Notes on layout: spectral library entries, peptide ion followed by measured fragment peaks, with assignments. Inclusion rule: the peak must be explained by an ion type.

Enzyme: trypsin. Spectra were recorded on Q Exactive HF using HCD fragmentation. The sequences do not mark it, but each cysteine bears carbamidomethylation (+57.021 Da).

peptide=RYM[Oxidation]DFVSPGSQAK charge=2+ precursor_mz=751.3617
101.071 7 imm(Q)
129.103 23 y1-H2O
130.087 18 y1-NH3
147.113 27 y1
218.150 28 y2
224.103 5 internal SPG-H2O
242.113 6 internal SPG
292.177 6 a2
328.199 5 y3-H2O
329.183 4 y3-NH3
370.173 7 internal PGSQ
518.237 10 b4-CH4SO
582.236 10 b4
587.316 29 y6
674.348 19 y7
719.360 71 prec-CH4SO++
719.863 100 prec-CH4SO++ 13C
742.855 12 prec-NH3++
764.376 5 b6-CH4SO
800.380 4 a6
828.375 16 b6
851.407 18 b7-CH4SO
915.403 35 b7
920.483 4 y9
921.493 5 y9 13C
1069.476 4 b9
1156.507 6 b10
1157.510 8 b10 13C
1284.576 5 b11
1291.617 5 b12-CH4SO
1355.614 6 b12
Posterior probability: 99%

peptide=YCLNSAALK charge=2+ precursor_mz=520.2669
129.103 14 y1-H2O
130.087 8 y1-NH3
133.043 3 imm(C(cam))
136.076 100 imm(Y)
147.113 10 y1
230.113 3 internal SAA
260.197 6 y2
296.107 5 a2
324.102 12 b2
331.234 8 y3
344.157 7 internal NSAA
386.205 3 internal LNSA
402.271 3 y4
438.732 5 y8++
489.303 6 y5
603.347 13 y6
716.431 32 y7
876.460 20 y8
Posterior probability: 99%

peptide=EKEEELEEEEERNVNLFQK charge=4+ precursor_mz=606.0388
102.055 65 a1
120.080 100 imm(F)
129.102 79 y1-H2O
130.086 27 y1-NH3
147.112 42 y1
185.091 27 b3-H2O++
215.137 12 internal EL-CO
231.095 9 internal EE-CO
240.132 30 b2-H2O
241.080 29 internal EE-H2O
243.133 10 internal EL
257.159 15 y2-H2O
258.143 49 b2
259.091 25 internal EE
275.170 14 y2
276.132 13 internal FQ
369.175 21 b3-H2O
370.124 13 internal EEE-H2O
387.185 10 b3
388.133 14 internal EEE
422.238 28 y3
498.216 22 b4-H2O
535.321 11 y4
574.311 16 y9++
627.257 25 b5-H2O
638.832 24 y10++
645.269 21 b5
649.362 15 y5
694.345 9 y11-H2O++
694.839 12 y11-NH3++
703.351 28 y11++
740.339 20 b6-H2O
758.348 14 b6
758.866 15 y12-H2O++
767.872 52 y12++
823.390 20 y13-H2O++
832.392 29 y13++
Posterior probability: 99%

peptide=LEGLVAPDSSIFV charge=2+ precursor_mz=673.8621
118.086 4 y1
120.080 100 imm(F)
171.112 2 internal GL
187.071 2 internal EG
213.086 4 internal PD
215.138 5 a2
243.133 5 b2
265.153 21 y2
270.179 2 internal GLV
282.107 3 internal PDS-H2O
284.123 1 internal APD
300.117 7 internal PDS
300.154 9 b3
341.217 2 internal GLVA
385.243 4 a4
387.150 3 internal PDSS
413.237 4 b4
484.310 2 a5
500.234 2 internal PDSSI
512.305 2 b5
555.349 3 a6
583.342 5 b6
951.471 2 b10-H2O
969.481 4 b10
Posterior probability: 99%

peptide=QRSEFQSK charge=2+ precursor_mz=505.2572
101.071 24 a1
120.081 46 imm(F)
129.102 100 y1-H2O
130.087 52 y1-NH3
147.113 59 y1
199.072 7 internal SE-H2O
216.134 30 y2-H2O
217.082 7 internal SE
234.145 84 y2
268.141 10 b2-NH3
276.135 5 internal FQ
285.167 11 b2
344.193 8 y3-H2O
345.177 20 y3-NH3
362.203 6 y3
372.200 4 b3
380.176 5 b6-NH3++
423.692 5 b7-NH3++
473.248 8 a4
483.232 5 b4-H2O
484.215 17 b4-NH3
496.252 47 prec-H2O++
496.745 60 prec-NH3++
501.242 67 b4
509.273 12 y4
620.315 17 a5
630.302 8 b5-H2O
631.282 13 b5-NH3
648.310 77 b5
725.349 11 y6
748.375 42 a6
758.360 7 b6-H2O
759.344 14 b6-NH3
776.369 87 b6
835.405 26 a7
845.390 14 b7-H2O
863.401 31 b7
Posterior probability: 99%